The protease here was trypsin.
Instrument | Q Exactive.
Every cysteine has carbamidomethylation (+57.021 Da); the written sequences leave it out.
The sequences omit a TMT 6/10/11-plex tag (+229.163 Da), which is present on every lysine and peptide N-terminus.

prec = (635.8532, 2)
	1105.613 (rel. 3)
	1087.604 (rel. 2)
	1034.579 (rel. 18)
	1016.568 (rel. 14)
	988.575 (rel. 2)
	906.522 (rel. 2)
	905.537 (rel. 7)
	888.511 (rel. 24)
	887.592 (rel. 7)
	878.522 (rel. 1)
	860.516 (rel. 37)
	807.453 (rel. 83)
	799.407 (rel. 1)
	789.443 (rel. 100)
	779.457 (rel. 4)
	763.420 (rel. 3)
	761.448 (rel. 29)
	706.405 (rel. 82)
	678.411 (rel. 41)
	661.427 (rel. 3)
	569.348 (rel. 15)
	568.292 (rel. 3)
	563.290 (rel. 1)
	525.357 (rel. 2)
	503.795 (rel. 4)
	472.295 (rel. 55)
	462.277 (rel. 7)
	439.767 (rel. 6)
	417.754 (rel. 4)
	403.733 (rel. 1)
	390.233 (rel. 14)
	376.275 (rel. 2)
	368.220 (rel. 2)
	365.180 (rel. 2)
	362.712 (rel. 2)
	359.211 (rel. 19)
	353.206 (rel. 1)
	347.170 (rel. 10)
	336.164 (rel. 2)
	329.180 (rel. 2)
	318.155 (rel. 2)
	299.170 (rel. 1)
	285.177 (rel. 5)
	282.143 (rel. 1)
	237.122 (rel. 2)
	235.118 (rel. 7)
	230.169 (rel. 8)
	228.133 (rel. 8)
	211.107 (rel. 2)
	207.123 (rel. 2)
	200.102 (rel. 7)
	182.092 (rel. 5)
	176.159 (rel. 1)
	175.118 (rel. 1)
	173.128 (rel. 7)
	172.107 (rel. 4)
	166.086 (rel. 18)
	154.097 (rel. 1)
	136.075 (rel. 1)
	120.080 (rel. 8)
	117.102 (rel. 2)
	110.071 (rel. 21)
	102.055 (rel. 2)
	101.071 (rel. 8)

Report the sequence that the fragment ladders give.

Neutral mass 1269.692 Da (precursor m/z 635.8532, 2+).

y ions in order from the C-terminus, measured from water plus a proton (19.018):
y1 166.086: +147.068 = F
y2 237.122: +71.036 = A
y3 365.180: +128.058 = Q
y? 799.407: +434.227 = an unread stretch
Remainder from the last y ion to MH+: 471.29 = a gap consistent with E + L/I, after taking off the terminal +229.16

The b-ion series, read from the N-terminus, with a start of 1.007 (one proton):
b1 359.211: +358.204 = E with the terminal +229.16
b2 472.295: +113.084 = L/I
b3 569.348: +97.053 = P
b4 706.405: +137.057 = H
b5 807.453: +101.048 = T
b6 906.522: +99.069 = V
b7 1034.579: +128.057 = Q
b8 1105.613: +71.034 = A
Last b ion to whole peptide (MH+, less water): 147.08 = F

The peptide comes out as EIPHTVQAF, calculated mass 1269.692 Da. The ladders do not distinguish L from I.

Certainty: high, 99%
Explained peaks: 101.07: Q immonium | 102.06: E immonium | 110.07: H immonium | 120.08: F immonium | 166.09: y1 | 172.11: int QA-CO | 200.10: int QA | 207.12: int PH-CO | 228.13: int VQ | 230.17: tag ion | 235.12: int PH | 237.12: y2 | 299.17: int VQA | 318.16: int PHT-H2O | 329.18: int TVQ | 336.16: int PHT | 347.17: y3-H2O | 359.21: b1 | 365.18: y3 | 472.30: b2 | 563.29: int PHTVQ | 569.35: b3 | 678.41: a4 | 706.41: b4 | 779.46: a5 | 789.44: b5-H2O | 799.41: y7 | 807.45: b5 | 878.52: a6 | 888.51: b6-H2O | 906.52: b6 | 1016.57: b7-H2O | 1034.58: b7 | 1087.60: b8-H2O | 1105.61: b8